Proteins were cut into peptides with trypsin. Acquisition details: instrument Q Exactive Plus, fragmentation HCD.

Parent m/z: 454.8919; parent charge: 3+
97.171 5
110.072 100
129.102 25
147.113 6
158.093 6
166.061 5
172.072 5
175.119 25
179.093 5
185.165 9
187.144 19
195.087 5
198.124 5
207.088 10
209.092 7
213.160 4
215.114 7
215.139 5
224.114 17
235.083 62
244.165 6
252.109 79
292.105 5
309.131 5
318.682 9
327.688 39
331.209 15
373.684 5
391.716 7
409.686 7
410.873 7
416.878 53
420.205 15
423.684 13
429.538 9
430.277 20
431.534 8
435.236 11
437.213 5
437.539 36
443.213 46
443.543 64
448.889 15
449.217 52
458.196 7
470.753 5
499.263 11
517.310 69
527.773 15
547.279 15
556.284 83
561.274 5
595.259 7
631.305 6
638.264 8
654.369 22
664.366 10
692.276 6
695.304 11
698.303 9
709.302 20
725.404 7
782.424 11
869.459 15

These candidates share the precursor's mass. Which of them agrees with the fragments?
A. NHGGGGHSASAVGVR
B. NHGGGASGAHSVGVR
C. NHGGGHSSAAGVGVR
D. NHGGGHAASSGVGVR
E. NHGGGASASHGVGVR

Answer: B

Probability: 99%
Matched peaks: 175.119 = y1, 331.209 = y3, 430.277 = y4, 517.310 = y5, 654.369 = y6, 327.688 = y6^2, 725.404 = y7, 782.424 = y8, 391.716 = y8^2, 869.459 = y9, 435.236 = y9^2, 470.753 = y10^2, 499.263 = y11^2, 527.773 = y12^2, 556.284 = y13^2, 416.878 = y14^3, 252.109 = b2, 309.131 = b3, 638.264 = b8, 709.302 = b9, 423.684 = b10^2, 158.093 = y1-17, 318.682 = y6-18^2, 547.279 = y13-18^2, 235.083 = b2-17, 292.105 = b3-17, 692.276 = b9-17, 458.196 = b11-18^2, 224.114 = a2, 448.889 = p-18^3, 449.217 = p-17^3, 172.072 = internal-GGG, 195.087 = internal-HG, 110.072 = immonium H